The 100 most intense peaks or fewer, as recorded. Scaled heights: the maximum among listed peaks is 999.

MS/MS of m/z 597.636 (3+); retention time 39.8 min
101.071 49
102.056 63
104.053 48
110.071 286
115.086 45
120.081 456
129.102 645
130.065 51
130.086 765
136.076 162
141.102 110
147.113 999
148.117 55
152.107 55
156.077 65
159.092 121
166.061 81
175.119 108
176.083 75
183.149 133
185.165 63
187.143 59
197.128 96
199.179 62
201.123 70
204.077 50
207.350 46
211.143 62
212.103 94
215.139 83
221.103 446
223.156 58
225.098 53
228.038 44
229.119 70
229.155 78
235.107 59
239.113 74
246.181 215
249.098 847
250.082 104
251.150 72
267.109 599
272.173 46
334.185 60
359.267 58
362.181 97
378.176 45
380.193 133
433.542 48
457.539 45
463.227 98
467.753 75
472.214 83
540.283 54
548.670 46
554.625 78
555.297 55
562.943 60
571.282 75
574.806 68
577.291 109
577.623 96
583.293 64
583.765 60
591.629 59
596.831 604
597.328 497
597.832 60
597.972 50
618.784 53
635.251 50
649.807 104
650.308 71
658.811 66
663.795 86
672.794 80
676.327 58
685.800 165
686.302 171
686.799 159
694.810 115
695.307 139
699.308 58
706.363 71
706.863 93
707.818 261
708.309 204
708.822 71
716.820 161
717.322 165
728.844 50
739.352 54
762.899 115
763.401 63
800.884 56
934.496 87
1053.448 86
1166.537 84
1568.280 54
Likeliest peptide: EHITQTFPNINDLVK with a sodium ion in place of a proton (+21.982 Da) (unlocalised)
Posterior probability: 40%
Also possible: something else (60%)
Measured neutral mass: 1789.886 Da
Annotation: imm. Q = 101.071; a1+ = 102.056; imm. H = 110.071; imm. F = 120.081; y1-H2O+ = 129.102; y1-NH3+ = 130.086; y1+ = 147.113; y1+ isotope = 148.117; IT-CO internal = 187.143; IT-H2O internal = 197.128; PN internal = 212.103; IT internal = 215.139; HI-CO internal = 223.156; y2-NH3+ = 229.155; a2+ = 239.113; y2+ = 246.181; b2-H2O+ = 249.098; HI internal = 251.150; b2+ = 267.109; y3+ = 359.267; b3-H2O+ = 362.181; b3+ = 380.193; b4-H2O+ = 463.227; y8++ = 467.753; y14+++ = 554.625; y10-NH3++ = 583.293; y12++ = 706.363; y12++ isotope = 706.863; b12-H2O++ = 707.818; b12-NH3++ = 708.309; b12++ = 716.820; b12++ isotope = 717.322; y13++ = 762.899; y13++ isotope = 763.401; y8+ = 934.496

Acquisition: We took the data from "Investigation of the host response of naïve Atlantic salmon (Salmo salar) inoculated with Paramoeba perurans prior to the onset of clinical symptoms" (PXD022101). Taxonomy: Salmo salar. Experimental condition: material: blood serum. The protease used was trypsin. The instrument in this experiment was Q Exactive; ions were fragmented by HCD.